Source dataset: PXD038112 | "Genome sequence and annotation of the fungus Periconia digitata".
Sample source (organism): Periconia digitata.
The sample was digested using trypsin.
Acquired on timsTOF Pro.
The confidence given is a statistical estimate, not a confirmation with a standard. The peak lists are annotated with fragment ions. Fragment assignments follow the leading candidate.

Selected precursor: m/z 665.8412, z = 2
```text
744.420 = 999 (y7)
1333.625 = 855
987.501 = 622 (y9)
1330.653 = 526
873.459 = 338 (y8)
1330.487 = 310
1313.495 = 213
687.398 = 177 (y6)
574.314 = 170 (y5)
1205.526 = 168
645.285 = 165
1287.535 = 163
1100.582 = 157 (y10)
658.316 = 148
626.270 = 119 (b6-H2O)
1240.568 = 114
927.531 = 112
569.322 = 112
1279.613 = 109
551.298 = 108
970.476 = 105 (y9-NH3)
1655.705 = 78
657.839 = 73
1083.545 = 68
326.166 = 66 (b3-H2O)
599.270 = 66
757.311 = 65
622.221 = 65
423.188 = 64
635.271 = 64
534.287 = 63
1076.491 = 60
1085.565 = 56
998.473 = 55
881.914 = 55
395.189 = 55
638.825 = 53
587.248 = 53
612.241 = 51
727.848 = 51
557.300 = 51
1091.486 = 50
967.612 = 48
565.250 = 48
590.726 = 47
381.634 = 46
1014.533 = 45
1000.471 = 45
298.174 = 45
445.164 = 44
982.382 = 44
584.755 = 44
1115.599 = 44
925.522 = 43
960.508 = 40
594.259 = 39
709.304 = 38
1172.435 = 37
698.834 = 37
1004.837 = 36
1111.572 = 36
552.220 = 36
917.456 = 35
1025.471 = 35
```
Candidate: ETINEGINELAK - high
Molecular formula: C56H95N15O22
Error: -7.3 ppm
Explained intensity: 35%
Bonds covered: 6 of 11
Protein: BHLH domain-containing protein (PDIGIT_LOCUS4162, A0A9W4U7X9)
Taxon: Periconia digitata
Residues whose order the peaks leave open: E1-T2, N8-K12